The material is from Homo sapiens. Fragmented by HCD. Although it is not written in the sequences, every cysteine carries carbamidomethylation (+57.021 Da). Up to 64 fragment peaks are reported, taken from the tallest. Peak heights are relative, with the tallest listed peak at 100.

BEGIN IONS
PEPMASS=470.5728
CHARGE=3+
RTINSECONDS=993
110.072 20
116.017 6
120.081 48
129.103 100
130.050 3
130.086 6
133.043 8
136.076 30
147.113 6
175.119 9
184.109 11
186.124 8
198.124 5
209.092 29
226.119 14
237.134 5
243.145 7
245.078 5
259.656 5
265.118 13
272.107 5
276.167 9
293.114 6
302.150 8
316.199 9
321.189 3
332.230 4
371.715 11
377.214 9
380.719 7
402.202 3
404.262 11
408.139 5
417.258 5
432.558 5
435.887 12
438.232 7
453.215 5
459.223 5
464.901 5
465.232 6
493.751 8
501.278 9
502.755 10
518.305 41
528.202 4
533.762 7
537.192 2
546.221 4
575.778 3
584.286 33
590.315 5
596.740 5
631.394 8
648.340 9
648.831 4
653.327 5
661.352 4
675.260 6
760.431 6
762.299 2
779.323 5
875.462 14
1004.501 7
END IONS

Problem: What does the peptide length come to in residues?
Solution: 11 residues long.

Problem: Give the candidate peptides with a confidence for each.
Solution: NKYEDEINKRT, very strong, 99%

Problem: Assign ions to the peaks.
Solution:
| m/z | ion |
|---|---|
| 276.167 | y2 +RT |
| 404.262 | y3 +K |
| 518.305 | y4 +N |
| 259.656 | y4 2+ |
| 631.394 | y5 +I |
| 316.199 | y5 2+ |
| 760.431 | y6 +E |
| 380.719 | y6 2+ |
| 875.462 | y7 +D |
| 438.232 | y7 2+ |
| 1004.501 | y8 +E |
| 502.755 | y8 2+ |
| 584.286 | y9 2+ +Y |
| 648.340 | y10 2+ +K |
| 432.558 | y10 3+ |
| 243.145 | b2 +NK |
| 779.323 | b6 |
| 501.278 | y4-NH3 |
| 371.715 | y6-H2O 2+ |
| 493.751 | y8-H2O 2+ |
| 575.778 | y9-NH3 2+ |
| 226.119 | b2-NH3 |
| 762.299 | b6-NH3 |
| 464.901 | p-NH3 3+ |
| 408.139 | int YED |
| 136.076 | Imm-Y |
| 465.232 | p-NH3 3+ isotope |